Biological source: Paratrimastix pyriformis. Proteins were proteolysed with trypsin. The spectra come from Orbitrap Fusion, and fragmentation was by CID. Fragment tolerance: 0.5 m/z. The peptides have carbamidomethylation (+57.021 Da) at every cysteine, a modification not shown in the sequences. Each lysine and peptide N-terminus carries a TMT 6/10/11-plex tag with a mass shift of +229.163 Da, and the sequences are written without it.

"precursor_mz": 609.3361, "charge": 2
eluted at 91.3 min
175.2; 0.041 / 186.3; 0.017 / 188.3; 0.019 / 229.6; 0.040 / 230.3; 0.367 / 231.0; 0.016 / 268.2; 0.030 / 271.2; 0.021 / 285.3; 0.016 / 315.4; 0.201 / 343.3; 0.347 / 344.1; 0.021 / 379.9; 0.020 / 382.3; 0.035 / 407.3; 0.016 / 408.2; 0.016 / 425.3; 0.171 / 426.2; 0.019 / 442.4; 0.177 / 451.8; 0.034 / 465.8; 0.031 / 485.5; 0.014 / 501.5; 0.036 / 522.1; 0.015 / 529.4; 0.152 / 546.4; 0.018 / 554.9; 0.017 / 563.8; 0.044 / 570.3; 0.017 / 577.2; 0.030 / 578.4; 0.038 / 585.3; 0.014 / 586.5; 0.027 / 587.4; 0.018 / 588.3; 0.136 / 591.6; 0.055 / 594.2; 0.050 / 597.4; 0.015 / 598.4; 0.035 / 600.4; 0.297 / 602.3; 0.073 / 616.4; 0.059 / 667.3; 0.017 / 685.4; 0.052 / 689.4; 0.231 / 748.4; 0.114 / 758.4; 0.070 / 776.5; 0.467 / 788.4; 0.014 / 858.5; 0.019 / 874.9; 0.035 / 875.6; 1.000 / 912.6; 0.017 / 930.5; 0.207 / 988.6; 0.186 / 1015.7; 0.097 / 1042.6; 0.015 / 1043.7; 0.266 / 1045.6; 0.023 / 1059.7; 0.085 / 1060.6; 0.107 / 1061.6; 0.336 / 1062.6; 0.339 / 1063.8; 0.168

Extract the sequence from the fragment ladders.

A neutral mass of 1216.658 Da follows from the precursor at m/z 609.3361 with charge 2+.

The y-ion series, read from the C-terminus, with a start of 19.018 (water plus a proton):
y1 175.2: +156.2 = R
y 442.4: +267.2 = a gap of unknown composition
y 602.3: +159.9 = C(+57.02)
y 689.4: +87.1 = S
y 875.6: +186.2 = W
From the last y ion to the whole peptide (MH+): 342.1 = L/I with the terminal +229.16

We read the b series from the N-terminus, starting from a proton (1.007):
b1 343.3: +342.3 = L/I with the terminal +229.16
b2 529.4: +186.1 = W
b3 616.4: +87.0 = S
b4 776.5: +160.1 = C(+57.02)
b6 930.5: +154.0 = a gap that could be G + P
b7 1043.7: +113.2 = L/I
End of the b ladder to MH+ - H2O: 156.0 = R

Partial sequence: LWSC[154.0 Da]LR. I and L are not distinguished.

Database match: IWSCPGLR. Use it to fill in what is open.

PG weighs 154.074, for the gap of 154.0.
Total: 1216.659 Da calculated, 1216.658 Da from the precursor.

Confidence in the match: 99%
Ions assigned:
175.2 → y1
271.2 → y2-NH3
315.4 → a1
343.3 → b1
425.3 → y4-NH3
426.2 → y4-NH3 13C
442.4 → y4
501.5 → a2
529.4 → b2
588.3 → a3
598.4 → b3-H2O
600.4 → parent-H2O^2
602.3 → y5
616.4 → b3
689.4 → y6
748.4 → a4
758.4 → b4-H2O
776.5 → b4
875.6 → y7
930.5 → b6
1015.7 → a7
1043.7 → b7